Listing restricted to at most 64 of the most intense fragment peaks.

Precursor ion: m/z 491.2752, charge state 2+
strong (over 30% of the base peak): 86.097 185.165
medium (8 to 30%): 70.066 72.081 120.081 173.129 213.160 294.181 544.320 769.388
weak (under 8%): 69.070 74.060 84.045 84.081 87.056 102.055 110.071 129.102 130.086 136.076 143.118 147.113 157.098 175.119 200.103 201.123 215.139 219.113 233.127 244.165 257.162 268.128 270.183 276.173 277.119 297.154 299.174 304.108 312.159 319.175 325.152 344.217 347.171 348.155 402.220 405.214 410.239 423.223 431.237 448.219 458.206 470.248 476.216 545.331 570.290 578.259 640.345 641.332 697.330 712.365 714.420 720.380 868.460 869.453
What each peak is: 72.08: immonium V | 84.05: immonium E-H2O | 84.08: immonium K-NH3 | 86.10: immonium L/I | 102.06: immonium E | 120.08: immonium F | 129.10: y1-H2O+ | 130.09: y1-NH3+ | 147.11: y1+ | 157.10: int(VG) | 185.17: a2+ | 200.10: int(GAA) | 213.16: b2+ | 219.11: int(AF) | 270.18: b3+ | 276.17: y2-H2O+ | 277.12: int(FE) | 294.18: y2+ | 299.17: int(VGAA) | 312.16: y5-H2O++ | 347.17: int(GAAF) | 348.16: int(AFE) | 405.21: y3-H2O+ | 423.22: y3+ | 570.29: y4+ | 641.33: y5+ | 712.37: y6+ | 769.39: y7+ | 868.46: y8+
Top candidate: IVGAAFEFK - firm
Share of listed intensity explained: 71%
Measured neutral mass: 980.536 Da

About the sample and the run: organism=Maribacter sp. MAR_2009_72. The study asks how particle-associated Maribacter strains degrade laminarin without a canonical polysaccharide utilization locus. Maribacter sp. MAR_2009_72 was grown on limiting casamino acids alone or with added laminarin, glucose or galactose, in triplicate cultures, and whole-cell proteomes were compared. Experimental condition: strain: MAR_2009_72 (DSM 29384); material: cells; medium: HaHa_100V with 0.3 g/L casamino acids; treatment: galactose; dose: 2 g/L; time: harvest at OD600 0.25. The digest was prepared with trypsin. The measurements used Q Exactive HF as the mass spectrometer and HCD for fragmentation.